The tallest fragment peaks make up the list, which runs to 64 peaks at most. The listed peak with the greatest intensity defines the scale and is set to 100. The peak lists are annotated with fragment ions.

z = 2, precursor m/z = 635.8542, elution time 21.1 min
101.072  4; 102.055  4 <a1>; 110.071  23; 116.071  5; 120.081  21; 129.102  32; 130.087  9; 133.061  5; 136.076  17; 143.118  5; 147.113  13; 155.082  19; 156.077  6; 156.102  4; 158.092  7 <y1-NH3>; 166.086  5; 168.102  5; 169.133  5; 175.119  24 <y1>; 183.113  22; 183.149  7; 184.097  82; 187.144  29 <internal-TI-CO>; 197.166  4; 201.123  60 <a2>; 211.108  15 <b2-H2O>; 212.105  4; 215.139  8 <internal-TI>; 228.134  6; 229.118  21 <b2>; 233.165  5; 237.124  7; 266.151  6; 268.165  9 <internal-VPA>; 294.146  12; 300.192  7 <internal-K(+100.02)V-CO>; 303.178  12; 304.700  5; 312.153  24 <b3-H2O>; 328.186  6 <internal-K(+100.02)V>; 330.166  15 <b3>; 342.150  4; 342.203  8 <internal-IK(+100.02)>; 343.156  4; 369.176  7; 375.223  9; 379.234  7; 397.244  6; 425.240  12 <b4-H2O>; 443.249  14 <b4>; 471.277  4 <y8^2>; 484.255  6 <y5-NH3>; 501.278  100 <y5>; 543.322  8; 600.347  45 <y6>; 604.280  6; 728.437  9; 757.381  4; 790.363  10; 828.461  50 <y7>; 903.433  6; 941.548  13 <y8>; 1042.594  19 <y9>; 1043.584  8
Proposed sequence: EVTIK(+100.02)VPAGTR
Probability correct: 0.99
Next best: none close
Elemental formula: C55H95N15O19 | Calculated monoisotopic mass: 1269.6929 Da | Share of listed intensity explained: 53% | Backbone bonds with an ion: 6 of 10 | Order taken from the database: E1-V2, P7-T10

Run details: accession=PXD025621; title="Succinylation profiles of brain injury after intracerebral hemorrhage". Origin (species): Mus musculus. Sample conditions: strain: C57BL/6; material: brain tissue; treatment: sham (saline injection); time: 3 days after surgery; extract: succinyllysine-enriched peptides. Protein cleavage by trypsin. Instrument: Q Exactive HF (fragmentation by HCD).